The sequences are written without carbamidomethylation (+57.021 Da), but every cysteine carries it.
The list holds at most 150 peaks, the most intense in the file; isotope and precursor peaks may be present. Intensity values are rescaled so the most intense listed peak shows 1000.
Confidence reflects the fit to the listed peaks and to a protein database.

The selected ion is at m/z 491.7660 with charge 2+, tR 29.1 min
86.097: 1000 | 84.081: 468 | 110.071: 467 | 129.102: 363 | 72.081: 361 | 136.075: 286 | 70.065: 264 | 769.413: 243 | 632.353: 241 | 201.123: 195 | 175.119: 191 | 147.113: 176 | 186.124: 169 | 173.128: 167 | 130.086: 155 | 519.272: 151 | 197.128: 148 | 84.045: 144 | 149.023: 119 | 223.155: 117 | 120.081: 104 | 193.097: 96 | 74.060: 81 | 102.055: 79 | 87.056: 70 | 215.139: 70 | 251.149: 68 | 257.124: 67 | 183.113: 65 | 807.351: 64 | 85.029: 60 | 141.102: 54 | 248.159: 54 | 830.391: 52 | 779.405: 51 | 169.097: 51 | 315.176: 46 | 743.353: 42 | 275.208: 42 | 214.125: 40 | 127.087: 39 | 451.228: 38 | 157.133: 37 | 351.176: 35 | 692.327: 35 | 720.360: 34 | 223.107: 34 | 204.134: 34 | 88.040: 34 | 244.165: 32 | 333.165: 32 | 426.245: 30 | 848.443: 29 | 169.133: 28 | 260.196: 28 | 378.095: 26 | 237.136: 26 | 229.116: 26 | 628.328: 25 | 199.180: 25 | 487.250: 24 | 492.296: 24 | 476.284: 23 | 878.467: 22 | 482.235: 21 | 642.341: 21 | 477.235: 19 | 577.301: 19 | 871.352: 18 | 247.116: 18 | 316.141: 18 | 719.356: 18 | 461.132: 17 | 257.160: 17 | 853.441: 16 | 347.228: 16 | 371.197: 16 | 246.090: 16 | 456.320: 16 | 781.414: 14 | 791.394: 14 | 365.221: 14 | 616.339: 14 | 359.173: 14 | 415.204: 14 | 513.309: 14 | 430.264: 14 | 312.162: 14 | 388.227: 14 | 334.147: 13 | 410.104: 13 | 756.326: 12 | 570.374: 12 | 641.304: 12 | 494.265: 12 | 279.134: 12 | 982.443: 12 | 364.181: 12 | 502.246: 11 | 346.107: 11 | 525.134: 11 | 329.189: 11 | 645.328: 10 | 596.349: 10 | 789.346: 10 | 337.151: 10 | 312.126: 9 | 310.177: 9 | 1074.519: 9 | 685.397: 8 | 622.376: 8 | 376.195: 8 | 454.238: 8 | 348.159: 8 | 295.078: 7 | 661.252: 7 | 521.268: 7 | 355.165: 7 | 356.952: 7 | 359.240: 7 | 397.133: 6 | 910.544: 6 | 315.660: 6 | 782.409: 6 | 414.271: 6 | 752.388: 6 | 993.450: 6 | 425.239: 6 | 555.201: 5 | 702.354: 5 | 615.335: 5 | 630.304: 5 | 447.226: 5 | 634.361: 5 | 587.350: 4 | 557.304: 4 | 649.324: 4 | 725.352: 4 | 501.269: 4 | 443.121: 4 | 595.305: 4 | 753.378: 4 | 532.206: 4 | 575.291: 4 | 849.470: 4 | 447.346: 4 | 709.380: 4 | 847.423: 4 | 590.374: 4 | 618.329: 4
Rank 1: NVHLMNVR [high, 98%]
Mass error: -0.4 ppm; Intensity explained: 38%; Bonds covered: 5 of 7; Observed mass: 981.517 Da; Residues the ladder does not order: N1-V2, N6-V7
Interpreted peaks: 72.081 is imm V, 86.097 is imm L/I, 87.056 is a1, 110.071 is imm H, 175.119 is y1, 186.124 is a2, 257.160 is y2-NH3, 333.165 is b3-H2O, 334.147 is b3-NH3, 351.176 is b3, 359.173 is internal LMN, 371.197 is y3-NH3, 388.227 is y3, 502.246 is y4-NH3, 519.272 is y4, 595.305 is b5, 615.335 is y5-NH3, 632.353 is y5, 692.327 is b6-NH3, 752.388 is y6-NH3, 769.413 is y6, 791.394 is b7-NH3

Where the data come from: The specimen is from Schistosoma mansoni. Experimental condition: material: male posterior third (back end); time: adult, 45 days after mouse infection; sex: male. Protease used: trypsin.